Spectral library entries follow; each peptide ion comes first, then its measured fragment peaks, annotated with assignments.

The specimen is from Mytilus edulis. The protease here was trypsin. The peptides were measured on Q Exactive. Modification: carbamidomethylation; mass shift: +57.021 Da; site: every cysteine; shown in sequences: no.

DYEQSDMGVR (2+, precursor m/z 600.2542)
84.045, 34 Imm-E-H2O;
84.081, 32;
86.096, 80;
87.055, 11;
88.039, 6 a1;
101.071, 21 Imm-Q;
102.055, 26 Imm-E;
110.071, 27;
120.080, 11;
129.102, 41;
130.086, 9;
136.075, 44 Imm-Y;
143.117, 31;
147.112, 18;
155.081, 21;
157.133, 18;
159.112, 5;
171.112, 14;
173.092, 17;
175.118, 38 y1;
181.059, 4;
183.076, 22;
183.112, 10;
185.092, 5;
185.128, 21;
191.081, 5;
200.102, 10;
200.138, 20;
201.086, 5;
240.096, 6;
240.133, 5;
251.102, 100 a2;
257.160, 5 y2-NH3;
258.144, 6;
265.116, 5;
279.097, 16 b2;
297.118, 23;
314.176, 5;
315.130, 5;
331.208, 14 y3;
382.207, 5;
389.213, 10;
459.294, 8;
462.248, 34 y4;
501.311, 13;
561.313, 9;
577.272, 12 y5;
588.333, 5;
603.297, 5;
603.794, 13;
630.352, 23;
653.823, 10;
664.305, 38 y6;
687.401, 14;
767.415, 30;
775.338, 11 y7-NH3;
792.365, 28 y7;
816.432, 21;
882.440, 28;
903.398, 9 y8-H2O;
913.474, 5;
914.465, 5;
921.408, 34 y8;
981.510, 13
Estimated probability: 99%

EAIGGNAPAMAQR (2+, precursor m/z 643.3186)
101.071, 8 Imm-Q;
102.055, 9 a1;
110.071, 9;
115.050, 5 int GG;
115.087, 2;
129.102, 22;
130.086, 3;
136.075, 7;
141.102, 10 int AP-CO;
147.112, 5;
155.081, 8;
157.061, 5;
169.096, 12 int AP;
171.112, 5 int IG;
172.071, 3 int GN;
172.107, 3;
173.091, 22 a2;
175.118, 23 y1;
183.076, 9 b2-H2O;
185.055, 5;
201.086, 42 b2;
202.081, 37;
226.118, 4;
229.093, 10 int GGN;
244.092, 2;
252.134, 8;
266.160, 6;
268.164, 6;
270.144, 10;
286.150, 3 y2-NH3;
296.159, 6 b3-H2O;
297.155, 6;
300.130, 13 int GGNA;
303.177, 3 y2;
315.131, 2;
315.164, 17;
326.181, 9;
337.177, 9 y6^2;
341.181, 4;
342.176, 2 int IGGN;
343.210, 12;
353.181, 5 b4-H2O;
368.190, 5;
374.212, 11 y3;
413.214, 5;
444.256, 10;
476.297, 3;
505.252, 7 y4;
515.292, 26;
576.293, 10 y5;
595.280, 6 b7-H2O;
656.315, 8 y6-NH3;
673.343, 100 y6;
744.384, 39 y7;
815.429, 7;
821.462, 3;
829.959, 4;
858.419, 16 y8;
894.469, 5;
912.478, 5;
915.448, 26 y9;
955.437, 9 y10-NH3;
972.464, 93 y10;
1085.538, 9 y11
Estimated probability: 99%

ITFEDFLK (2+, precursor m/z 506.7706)
72.081, 6;
74.060, 3 Imm-T;
84.044, 4 Imm-E-H2O;
84.081, 4 Imm-K-NH3;
86.096, 100 Imm-L/I;
88.598, 3;
90.799, 3;
94.143, 3;
97.065, 12;
101.060, 2;
102.055, 3 Imm-E;
102.117, 3;
105.205, 2;
109.065, 4;
110.071, 11;
111.080, 3;
113.059, 3;
115.076, 4;
117.253, 2;
120.081, 28 Imm-F;
123.080, 11;
129.102, 5 y1-H2O;
130.085, 4 y1-NH3;
136.075, 4;
142.122, 5;
147.112, 17 y1;
169.084, 5;
179.104, 3;
187.143, 17 a2;
193.121, 3;
215.139, 6 b2;
221.128, 6 int TF-CO;
249.122, 3 int TF;
260.196, 5 y2;
341.554, 3;
343.157, 3;
367.665, 3;
392.144, 15 int FED;
406.764, 3;
407.264, 4 y3;
486.767, 3;
493.189, 4 int TFED;
511.216, 3;
522.291, 6 y4;
651.327, 4 y5;
798.397, 16 y6;
899.443, 13 y7;
931.319, 4;
990.179, 3
Estimated probability: 99%

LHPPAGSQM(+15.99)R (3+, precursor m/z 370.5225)
83.061, 7;
84.045, 29 Imm-Q-NH3;
84.081, 74;
86.097, 89 Imm-L/I;
91.058, 14;
101.071, 15 Imm-Q;
102.055, 11;
105.066, 14;
110.072, 100 Imm-H;
120.081, 13;
129.055, 10;
129.102, 59;
130.086, 19;
136.076, 9;
141.102, 8;
147.113, 25;
158.092, 10 y1-NH3;
166.061, 35;
167.118, 7;
169.097, 10;
175.119, 39 y1;
178.134, 11;
195.113, 15;
197.129, 11;
199.181, 10;
209.134, 85;
216.098, 8 int AGS;
223.155, 18 a2;
226.119, 12 int PAG;
234.124, 27;
235.119, 11;
242.602, 7;
251.150, 64 b2;
258.157, 23 y2-CH4SO;
263.114, 22;
266.149, 19 int PPA;
269.126, 7 y4^2;
285.009, 26;
314.163, 9;
322.153, 13 y2;
323.172, 31 int PPAG;
330.192, 10 b3-H2O;
340.679, 12;
348.204, 20 b3;
355.070, 18;
372.677, 10 y7-H2O^2;
386.216, 31 y3-CH4SO;
389.204, 13;
392.192, 8;
433.184, 9 y3-NH3;
445.258, 11 b4;
450.213, 15 y3;
473.246, 18 y4-CH4SO;
487.299, 9;
512.255, 8;
530.268, 35 y5-CH4SO;
537.247, 7 y4;
573.318, 8 b6;
583.297, 10;
594.265, 12 y5;
601.305, 10 y6-CH4SO;
680.350, 12;
681.341, 7;
698.360, 8 y7-CH4SO
Estimated probability: 99%

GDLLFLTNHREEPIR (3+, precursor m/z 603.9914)
127.049, 3;
129.102, 6;
130.085, 3;
136.075, 8;
147.112, 4;
173.055, 3 b2;
175.118, 17 y1;
183.149, 2;
199.180, 4 int LL-CO;
201.122, 4 int DL-CO;
226.117, 1;
227.175, 1 int LL;
229.117, 3 int DL;
233.164, 9 int LF-CO;
240.133, 6;
251.149, 2;
258.143, 7 a3;
261.158, 7 int LF;
286.138, 23 b3;
294.179, 3;
320.121, 1;
353.217, 3;
368.227, 3 y3-NH3;
385.254, 17 y3;
399.221, 3 b4;
460.238, 3 y7-NH3^2;
468.751, 3 y7^2;
514.303, 5;
517.260, 3 y8-NH3^2;
525.772, 4 y8^2;
559.271, 3;
567.786, 5 y9-NH3^2;
568.279, 2;
576.297, 22 y9^2;
594.287, 3;
623.828, 3 y10-H2O^2;
624.326, 5 y10-NH3^2;
632.838, 38 y10^2;
643.335, 5 y5;
684.352, 3;
689.349, 3;
697.363, 3 y11-H2O^2;
697.860, 17 y11-NH3^2;
706.372, 100 y11^2;
754.400, 6 y12-NH3^2;
762.913, 47 y12^2;
782.413, 5 y6-NH3;
819.450, 4 y13^2;
819.961, 6;
820.326, 2;
880.424, 3;
898.438, 2;
919.468, 4 y7-NH3;
999.489, 4;
1027.496, 6;
1033.513, 3 y8-NH3;
1062.570, 2;
1091.547, 2;
1134.568, 5 y9-NH3;
1135.557, 1;
1141.582, 2;
1209.631, 4;
1237.625, 4;
1322.722, 2
Estimated probability: 99%